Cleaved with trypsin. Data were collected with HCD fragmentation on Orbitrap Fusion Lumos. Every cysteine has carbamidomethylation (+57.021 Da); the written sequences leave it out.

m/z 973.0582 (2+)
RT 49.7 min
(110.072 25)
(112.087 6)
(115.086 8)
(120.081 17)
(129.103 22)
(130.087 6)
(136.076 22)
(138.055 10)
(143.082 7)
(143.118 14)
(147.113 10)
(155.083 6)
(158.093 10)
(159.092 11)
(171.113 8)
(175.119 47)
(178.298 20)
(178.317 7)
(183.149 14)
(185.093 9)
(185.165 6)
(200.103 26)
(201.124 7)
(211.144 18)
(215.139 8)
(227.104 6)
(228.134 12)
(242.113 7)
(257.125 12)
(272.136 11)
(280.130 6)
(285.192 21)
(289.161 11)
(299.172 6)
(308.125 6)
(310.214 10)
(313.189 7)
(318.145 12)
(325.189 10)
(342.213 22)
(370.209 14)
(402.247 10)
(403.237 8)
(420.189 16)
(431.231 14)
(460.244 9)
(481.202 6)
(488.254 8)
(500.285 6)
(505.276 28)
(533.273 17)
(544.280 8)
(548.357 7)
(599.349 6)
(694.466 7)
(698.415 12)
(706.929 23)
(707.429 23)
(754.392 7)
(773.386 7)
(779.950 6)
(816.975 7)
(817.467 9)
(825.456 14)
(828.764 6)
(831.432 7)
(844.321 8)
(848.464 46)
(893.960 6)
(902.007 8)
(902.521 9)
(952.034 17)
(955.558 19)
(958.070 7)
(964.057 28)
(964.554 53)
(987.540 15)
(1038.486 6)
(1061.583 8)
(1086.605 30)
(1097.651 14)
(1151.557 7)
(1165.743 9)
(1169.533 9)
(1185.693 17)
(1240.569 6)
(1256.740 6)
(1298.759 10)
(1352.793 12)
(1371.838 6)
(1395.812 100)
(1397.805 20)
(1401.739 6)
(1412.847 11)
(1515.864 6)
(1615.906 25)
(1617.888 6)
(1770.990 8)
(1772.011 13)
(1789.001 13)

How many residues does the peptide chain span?
Peptide length = 19 residues.

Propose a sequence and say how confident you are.
AAGIGYPLVVRPSYVLGGR
Confidence: almost certain, 99%

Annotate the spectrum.
imm. R-NH3	112.087
a2	115.086
imm. Y	136.076
b2	143.082
int. GI-CO	143.118
y1-NH3	158.093
int. GI	171.113
y1	175.119
int. PL-CO	183.149
int. PS	185.093
b3	200.103
int. PL	211.144
int. GIG	228.134
y3-NH3	272.136
a4	285.192
y3	289.161
int. AGIG	299.172
int. PLV	310.214
b4	313.189
int. GYP	318.145
a5	342.213
b5	370.209
y4	402.247
int. IGYP	431.231
a6	505.276
b6	533.273
y13-NH3++	698.415
y13++	706.929
y13++ 13C	707.429
y14-NH3++	779.950
y15++	816.975
y8-NH3	831.432
y8	848.464
y17++	902.007
precursor-H2O++	964.057
precursor-NH3++	964.554
y9-NH3	987.540
y10-NH3	1086.605
b11	1097.651
y11-NH3	1185.693
y12-NH3	1298.759
y13-NH3	1395.812
y13	1412.847
y15-NH3	1615.906
b18	1770.990

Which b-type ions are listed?
b2, b3, b4, b5, b6, b11 and b18.

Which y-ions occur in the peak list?
y1, y3, y4, y8, y13, y15 and y17.

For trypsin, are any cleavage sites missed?
None present.

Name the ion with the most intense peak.
The ion at m/z 1395.812 is y13-NH3, corresponding to the last 13 residues (PLVVRPSYVLGGR), charge 1+ after loss of ammonia.